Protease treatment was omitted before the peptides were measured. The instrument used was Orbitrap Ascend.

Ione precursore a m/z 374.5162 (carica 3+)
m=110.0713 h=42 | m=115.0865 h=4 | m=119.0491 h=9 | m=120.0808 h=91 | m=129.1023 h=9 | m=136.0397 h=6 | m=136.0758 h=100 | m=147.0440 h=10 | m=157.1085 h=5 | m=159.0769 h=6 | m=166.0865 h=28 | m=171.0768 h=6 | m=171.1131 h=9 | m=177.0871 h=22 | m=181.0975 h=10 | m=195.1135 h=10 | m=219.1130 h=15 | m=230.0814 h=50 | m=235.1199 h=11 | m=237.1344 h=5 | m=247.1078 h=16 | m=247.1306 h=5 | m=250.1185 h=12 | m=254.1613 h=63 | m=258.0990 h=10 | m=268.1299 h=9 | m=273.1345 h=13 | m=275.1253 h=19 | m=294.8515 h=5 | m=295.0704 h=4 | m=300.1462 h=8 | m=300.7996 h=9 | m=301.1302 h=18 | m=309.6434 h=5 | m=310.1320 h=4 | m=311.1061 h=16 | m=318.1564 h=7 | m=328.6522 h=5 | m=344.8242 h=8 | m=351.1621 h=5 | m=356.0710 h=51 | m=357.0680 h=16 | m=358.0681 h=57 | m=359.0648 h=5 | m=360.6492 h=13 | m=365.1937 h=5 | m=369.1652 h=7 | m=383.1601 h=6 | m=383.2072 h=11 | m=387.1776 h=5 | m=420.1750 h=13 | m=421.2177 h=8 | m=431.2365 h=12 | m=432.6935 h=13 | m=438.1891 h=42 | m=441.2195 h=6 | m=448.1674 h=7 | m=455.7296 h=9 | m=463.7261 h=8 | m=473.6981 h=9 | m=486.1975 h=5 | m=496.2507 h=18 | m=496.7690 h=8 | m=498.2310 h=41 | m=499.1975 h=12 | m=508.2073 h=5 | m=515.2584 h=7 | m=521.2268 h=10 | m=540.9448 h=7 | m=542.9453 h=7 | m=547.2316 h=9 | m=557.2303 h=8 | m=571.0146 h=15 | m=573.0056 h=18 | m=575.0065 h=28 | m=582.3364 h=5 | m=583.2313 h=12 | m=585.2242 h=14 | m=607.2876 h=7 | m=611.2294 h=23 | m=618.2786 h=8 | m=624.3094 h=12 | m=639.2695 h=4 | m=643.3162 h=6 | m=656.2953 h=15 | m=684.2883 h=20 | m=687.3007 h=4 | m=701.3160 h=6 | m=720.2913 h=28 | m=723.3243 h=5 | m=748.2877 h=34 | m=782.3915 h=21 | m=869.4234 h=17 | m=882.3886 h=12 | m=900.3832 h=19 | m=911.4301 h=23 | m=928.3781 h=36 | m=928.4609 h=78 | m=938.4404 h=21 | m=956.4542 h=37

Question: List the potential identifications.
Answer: RPEDQRSSF (0.99)

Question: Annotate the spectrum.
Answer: 120.0808 imm. F; 166.0865 y1; 237.1344 b2-NH3; 254.1613 b2; 365.1937 b3-H2O; 383.2072 b3; 496.2507 y4; 498.2310 b4; 607.2876 y5-NH3; 624.3094 y5; 782.3915 b6; 869.4234 b7; 928.4609 a8; 938.4404 b8-H2O; 956.4542 b8

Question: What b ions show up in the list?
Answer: b2, b3, b4, b6, b7 and b8.

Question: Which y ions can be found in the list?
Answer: y1, y4 and y5.

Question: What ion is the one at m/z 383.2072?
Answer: It is b3 at m/z 383.2072: the first 3 residues (RPE), charge 1+.

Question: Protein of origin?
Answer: BLOC-2 complex member HPS5 (HPS5, Q9UPZ3), residues 901 to 909.